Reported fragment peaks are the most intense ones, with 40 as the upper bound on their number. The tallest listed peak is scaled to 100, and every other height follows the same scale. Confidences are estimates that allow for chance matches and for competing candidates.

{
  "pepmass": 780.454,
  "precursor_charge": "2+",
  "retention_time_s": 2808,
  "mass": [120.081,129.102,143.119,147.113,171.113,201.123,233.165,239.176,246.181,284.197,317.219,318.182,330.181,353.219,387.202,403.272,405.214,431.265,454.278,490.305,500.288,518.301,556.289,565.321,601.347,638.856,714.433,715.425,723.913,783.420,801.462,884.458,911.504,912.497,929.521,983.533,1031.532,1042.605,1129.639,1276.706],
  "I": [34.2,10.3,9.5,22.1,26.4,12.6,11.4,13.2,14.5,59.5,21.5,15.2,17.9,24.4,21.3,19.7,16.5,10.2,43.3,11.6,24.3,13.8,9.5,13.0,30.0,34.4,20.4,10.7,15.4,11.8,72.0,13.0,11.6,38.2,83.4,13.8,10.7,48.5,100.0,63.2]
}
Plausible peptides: {"IGIFSIQSLFHAVK": 0.99}
Calculated mass: 1558.8871 Da | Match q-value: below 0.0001 | Protein: 3-hydroxyacyl-CoA dehydrogenase NAD-binding protein (Celly_2545, F0RIL8) | Protein positions: 213-226 | Organism: Cellulophaga lytica | Precursor neutral mass: 1558.893 Da
Marked peaks: 147.113 y1 +K; 246.181 y2 +V; 317.219 y3 +A; 454.278 y4 +H; 601.347 y5 +F; 714.433 y6 +L; 801.462 y7 +S; 929.521 y8 +Q; 1042.605 y9 +I; 1129.639 y10 +S; 565.321 y10++; 1276.706 y11 +F; 638.856 y11++; 723.913 y13++ +GI; 171.113 b2 +IG; 284.197 b3 +I; 431.265 b4 +F; 518.301 b5 +S; 129.102 y1-H2O; 911.504 y8-H2O; 912.497 y8-NH3; 500.288 b5-H2O; 143.119 a2; 403.272 a4; 490.305 a5; 201.123 SI internal; 318.182 GIF internal; 405.214 GIFS internal; 120.081 F immonium

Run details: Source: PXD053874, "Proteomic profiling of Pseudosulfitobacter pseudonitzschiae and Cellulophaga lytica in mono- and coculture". The study's record names Cellulophaga lytica and Pseudosulfitobacter pseudonitzschiae. The sample: material: cells from agar colonies; medium: RMAR agar (1.2% agar). For digestion, trypsin was used. Fragment spectra were generated by HCD and measured on Orbitrap Exploris 480.